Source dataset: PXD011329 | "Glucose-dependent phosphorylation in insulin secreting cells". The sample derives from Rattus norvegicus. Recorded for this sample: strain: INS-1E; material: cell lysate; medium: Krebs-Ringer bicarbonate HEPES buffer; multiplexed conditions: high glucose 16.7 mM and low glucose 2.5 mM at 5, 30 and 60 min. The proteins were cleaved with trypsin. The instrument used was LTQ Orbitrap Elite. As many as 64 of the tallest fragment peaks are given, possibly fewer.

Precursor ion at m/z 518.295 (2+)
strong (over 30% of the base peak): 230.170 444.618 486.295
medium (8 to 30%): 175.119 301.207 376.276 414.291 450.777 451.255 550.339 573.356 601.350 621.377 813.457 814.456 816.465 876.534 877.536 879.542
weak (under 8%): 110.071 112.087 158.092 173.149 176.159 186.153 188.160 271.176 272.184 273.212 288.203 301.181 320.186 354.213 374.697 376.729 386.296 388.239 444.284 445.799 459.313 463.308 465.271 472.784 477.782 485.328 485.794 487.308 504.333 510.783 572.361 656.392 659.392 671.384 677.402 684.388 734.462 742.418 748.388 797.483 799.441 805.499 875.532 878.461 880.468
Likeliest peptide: (tmt)-ASVNM(ox)LR (highly likely, 90%)
Modified residues: a TMT 6/10/11-plex tag on the N-terminus and oxidation on M5
Chemical formula: C40[13C]4H79N12[15N]O13S
Calculated monoisotopic mass: 1034.5746 Da
Explained intensity: 46%
Cleavages seen: 6 of 6
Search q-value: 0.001
Neutral mass: 1034.575 Da
Order not fixed by the main ion series: none
Assignments: imm. R-NH3 112.087, y1-NH3 158.092, y1 175.119, tag ion 230.170, y2-NH3 271.176, a1 273.212, y2 288.203, b1 301.207, b2 388.239, a3 459.313, prec-CH4SO++ 486.295, b3 487.308, a4 573.356, b4 601.350, y6-CH4SO 671.384, b5-CH4SO 684.388, b5 748.388